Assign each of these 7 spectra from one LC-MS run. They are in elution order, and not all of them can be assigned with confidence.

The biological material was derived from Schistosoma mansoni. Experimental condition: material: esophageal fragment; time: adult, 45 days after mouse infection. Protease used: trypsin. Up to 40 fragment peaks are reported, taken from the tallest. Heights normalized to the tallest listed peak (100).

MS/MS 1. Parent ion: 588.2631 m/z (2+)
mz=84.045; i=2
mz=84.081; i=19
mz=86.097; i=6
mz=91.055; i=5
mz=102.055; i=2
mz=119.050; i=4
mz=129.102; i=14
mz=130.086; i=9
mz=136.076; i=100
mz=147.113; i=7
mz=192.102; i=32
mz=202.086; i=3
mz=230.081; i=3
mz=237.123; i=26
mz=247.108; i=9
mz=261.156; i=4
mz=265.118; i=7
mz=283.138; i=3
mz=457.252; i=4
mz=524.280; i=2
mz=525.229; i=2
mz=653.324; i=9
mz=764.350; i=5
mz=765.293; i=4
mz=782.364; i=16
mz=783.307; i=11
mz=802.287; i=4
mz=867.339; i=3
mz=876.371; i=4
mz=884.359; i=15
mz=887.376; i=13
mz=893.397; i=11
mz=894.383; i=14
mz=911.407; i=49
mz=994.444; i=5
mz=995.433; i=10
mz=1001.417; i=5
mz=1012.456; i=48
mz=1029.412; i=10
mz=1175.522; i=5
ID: YTEEEQLNK, carrying a sodium ion in place of a proton (+21.982 Da) at an undetermined site
Match probability: 0.90
Close rivals: -
Peak identities:
immonium Y	136.076
y7	911.407
y8	1012.456
a2	237.123
immonium K-NH3	84.081
y6	782.364
y7-NH3	894.383
y1-H2O	129.102
y7-H2O	893.397
y8-NH3	995.433
b8	1029.412
y1-NH3	130.086
y5	653.324
b2-H2O	247.108
y1	147.113
b2	265.118
immonium L/I	86.097
y8-H2O	994.444
y6-H2O	764.350
p	1175.522
a8	1001.417
b6	802.287
y2	261.156
immonium E	102.055
immonium E-H2O	84.045

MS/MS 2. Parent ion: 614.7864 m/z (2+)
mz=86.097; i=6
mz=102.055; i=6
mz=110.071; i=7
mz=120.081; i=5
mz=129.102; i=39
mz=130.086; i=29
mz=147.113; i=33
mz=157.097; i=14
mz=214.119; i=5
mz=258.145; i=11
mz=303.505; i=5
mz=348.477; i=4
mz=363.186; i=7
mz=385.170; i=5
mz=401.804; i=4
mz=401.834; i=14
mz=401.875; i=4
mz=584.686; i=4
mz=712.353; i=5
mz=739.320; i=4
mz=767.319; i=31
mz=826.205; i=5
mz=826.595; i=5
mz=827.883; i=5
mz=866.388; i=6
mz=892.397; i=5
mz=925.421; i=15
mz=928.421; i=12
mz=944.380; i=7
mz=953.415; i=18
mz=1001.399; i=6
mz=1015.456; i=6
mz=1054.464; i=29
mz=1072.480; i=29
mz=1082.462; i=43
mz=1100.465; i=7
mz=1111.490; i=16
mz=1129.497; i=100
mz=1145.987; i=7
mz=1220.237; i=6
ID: VGGSSEVEVSEK and a sodium ion in place of a proton (+21.982 Da), position not fixed by the fragments
Match probability: 0.90
Close rivals: -
Peak identities:
y11	1129.497
b11	1082.462
a2	129.102
y1	147.113
b8	767.319
y1-NH3	130.086
y10	1072.480
y10-H2O	1054.464
b10	953.415
y11-H2O	1111.490
a10	925.421
b2	157.097
y8	928.421
y2-H2O	258.145
y3	363.186
b9	866.388
y9	1015.456
immonium E	102.055
y6	712.353
b3	214.119
a8	739.320

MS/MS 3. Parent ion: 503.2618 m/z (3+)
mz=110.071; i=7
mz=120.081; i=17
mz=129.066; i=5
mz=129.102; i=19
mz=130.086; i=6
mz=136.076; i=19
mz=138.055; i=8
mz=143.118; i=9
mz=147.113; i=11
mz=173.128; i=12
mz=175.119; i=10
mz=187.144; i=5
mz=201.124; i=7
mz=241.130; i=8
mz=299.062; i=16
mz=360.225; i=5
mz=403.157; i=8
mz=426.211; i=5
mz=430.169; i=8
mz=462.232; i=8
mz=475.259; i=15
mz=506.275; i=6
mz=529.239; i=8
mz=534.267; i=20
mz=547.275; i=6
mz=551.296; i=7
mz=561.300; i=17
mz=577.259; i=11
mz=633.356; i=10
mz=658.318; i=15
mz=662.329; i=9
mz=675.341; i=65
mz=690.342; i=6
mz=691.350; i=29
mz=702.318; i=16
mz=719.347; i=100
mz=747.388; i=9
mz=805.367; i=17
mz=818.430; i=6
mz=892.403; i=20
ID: TRFEQGINSNNVK isolated at M+1
Match probability: 0.99
Close rivals: -
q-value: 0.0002 | Stretches of unproven order: T1-E4, S9-N10, N11-V12
Peak identities:
b6	719.347
y6	675.341
a6	691.350
b4	534.267
y1-H2O	129.102
y5	561.300
immonium F	120.081
b6-NH3	702.318
y6-NH3	658.318
y1	147.113
b5	662.329
internal NSNN	430.169
b2-NH3	241.130
a4	506.275
y1-NH3	130.086
y3	360.225

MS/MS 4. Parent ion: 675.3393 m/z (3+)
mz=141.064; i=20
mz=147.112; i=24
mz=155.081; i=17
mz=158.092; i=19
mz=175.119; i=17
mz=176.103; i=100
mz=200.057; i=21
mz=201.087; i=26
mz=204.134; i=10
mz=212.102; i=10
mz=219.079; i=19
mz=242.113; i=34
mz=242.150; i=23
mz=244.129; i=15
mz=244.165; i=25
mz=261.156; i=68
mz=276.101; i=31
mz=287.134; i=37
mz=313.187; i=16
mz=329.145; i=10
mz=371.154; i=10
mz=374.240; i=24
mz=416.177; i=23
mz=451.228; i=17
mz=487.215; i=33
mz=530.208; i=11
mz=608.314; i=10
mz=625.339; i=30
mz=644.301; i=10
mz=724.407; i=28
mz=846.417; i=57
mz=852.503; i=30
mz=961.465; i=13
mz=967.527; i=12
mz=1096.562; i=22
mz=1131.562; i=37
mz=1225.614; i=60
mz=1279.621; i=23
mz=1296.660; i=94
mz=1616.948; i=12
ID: (cam)-TQEALQAEEDKVNHLNK
Match probability: 0.70
Close rivals: -
Peak identities:
y11	1296.660
y2	261.156
y10	1225.614
b2	287.134
b4	487.215
y5	625.339
y7	852.503
y6	724.407
internal EA	201.087
y1	147.112
y3	374.240
y11-NH3	1279.621
b3	416.177
internal LQ	242.150
y9	1096.562
internal ALQ	313.187
y2-NH3	244.129
y8	967.527
internal QEA	329.145
y5-NH3	608.314

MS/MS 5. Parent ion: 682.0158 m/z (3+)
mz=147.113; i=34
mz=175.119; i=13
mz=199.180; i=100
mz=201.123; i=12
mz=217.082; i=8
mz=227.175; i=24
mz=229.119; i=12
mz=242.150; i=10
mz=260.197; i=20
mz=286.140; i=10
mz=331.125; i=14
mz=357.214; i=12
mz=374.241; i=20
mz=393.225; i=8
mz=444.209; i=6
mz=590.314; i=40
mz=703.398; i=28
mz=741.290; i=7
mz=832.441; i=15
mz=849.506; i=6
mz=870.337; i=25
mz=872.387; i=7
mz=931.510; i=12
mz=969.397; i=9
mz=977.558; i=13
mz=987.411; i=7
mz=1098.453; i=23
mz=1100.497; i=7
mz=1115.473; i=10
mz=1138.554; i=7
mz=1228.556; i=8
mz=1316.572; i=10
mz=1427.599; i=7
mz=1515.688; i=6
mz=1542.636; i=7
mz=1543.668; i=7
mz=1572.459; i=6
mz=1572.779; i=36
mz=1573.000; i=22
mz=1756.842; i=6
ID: LLQN(deam)GDRWEVEISENLK
Match probability: 0.85
Close rivals: -
Stretches of unproven order: Q3-E9, S13-E14
Peak identities:
a2	199.180
y5	590.314
y1	147.113
y6	703.398
b2	227.175
y3	374.241
y2	260.197
y7	832.441
internal SEN	331.125
internal IS	201.123
y8	931.510
y3-NH3	357.214
internal EV	229.119
internal LQ	242.150
internal SE	217.082
internal ISEN	444.209

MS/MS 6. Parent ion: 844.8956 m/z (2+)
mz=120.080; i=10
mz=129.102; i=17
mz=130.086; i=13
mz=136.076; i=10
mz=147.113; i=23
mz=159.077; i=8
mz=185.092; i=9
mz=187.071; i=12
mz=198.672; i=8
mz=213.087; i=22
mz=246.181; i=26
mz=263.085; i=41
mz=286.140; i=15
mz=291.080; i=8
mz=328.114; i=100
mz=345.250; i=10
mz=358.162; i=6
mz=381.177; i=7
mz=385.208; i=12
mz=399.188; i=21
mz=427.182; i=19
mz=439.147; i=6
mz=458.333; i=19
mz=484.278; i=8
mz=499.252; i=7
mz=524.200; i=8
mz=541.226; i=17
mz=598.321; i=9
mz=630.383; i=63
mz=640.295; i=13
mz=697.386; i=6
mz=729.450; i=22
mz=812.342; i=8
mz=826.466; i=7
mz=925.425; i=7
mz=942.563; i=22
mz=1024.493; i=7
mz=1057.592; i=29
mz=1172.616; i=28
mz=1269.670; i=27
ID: C(pyrocam)FEPDDVNVGDLVVK
Match probability: 0.75
Close rivals: -
Peak identities:
internal PDD	328.114
y6	630.383
a2	263.085
y10	1057.592
y11	1172.616
y12	1269.670
y2	246.181
y1	147.113
y9	942.563
internal PD	213.087
y7	729.450
internal PDDV	427.182
y4	458.333
internal PDDVN	541.226
y1-H2O	129.102
internal GDL	286.140
y1-NH3	130.086
internal PDDVNV	640.295
internal VGDL	385.208
y3	345.250
immonium F	120.080
internal PD-CO	185.092
b2	291.080
y8-NH3	826.466

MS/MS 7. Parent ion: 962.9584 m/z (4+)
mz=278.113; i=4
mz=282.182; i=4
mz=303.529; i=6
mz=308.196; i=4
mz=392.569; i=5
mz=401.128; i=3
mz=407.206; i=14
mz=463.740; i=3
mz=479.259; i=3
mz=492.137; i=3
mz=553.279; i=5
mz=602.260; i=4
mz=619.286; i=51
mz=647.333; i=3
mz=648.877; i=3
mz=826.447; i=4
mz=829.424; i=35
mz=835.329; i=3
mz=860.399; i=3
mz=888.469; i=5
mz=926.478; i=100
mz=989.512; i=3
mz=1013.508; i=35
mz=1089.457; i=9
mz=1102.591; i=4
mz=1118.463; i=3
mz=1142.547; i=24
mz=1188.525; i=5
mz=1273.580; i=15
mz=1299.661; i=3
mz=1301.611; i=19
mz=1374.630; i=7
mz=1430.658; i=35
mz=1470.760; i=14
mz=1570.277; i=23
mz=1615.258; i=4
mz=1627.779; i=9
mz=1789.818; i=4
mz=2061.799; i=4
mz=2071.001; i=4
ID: DTDC(cam)ITFVHVIEPVYNTPAIGMTMESPPIPDMTR isolated at M+1
Match probability: 0.90
Close rivals: -
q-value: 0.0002 | Stretches of unproven order: D1-C4, I5-H9, P13-Y15, N16-M22, P28-I29, P30-D31, M32-R34
Peak identities:
y8	926.478
y5	619.286
y7	829.424
b12	1430.658
y9	1013.508
y10	1142.547
b11	1301.611
y11	1273.580
y3	407.206
b9	1089.457
y12	1374.630
b10	1188.525
internal PAI	282.182
b29++	1615.258
internal PPI	308.196
internal YN	278.113
b15	1789.818
y5-NH3	602.260
internal HVIE	479.259
b7-H2O	835.329
y8++	463.740
b4	492.137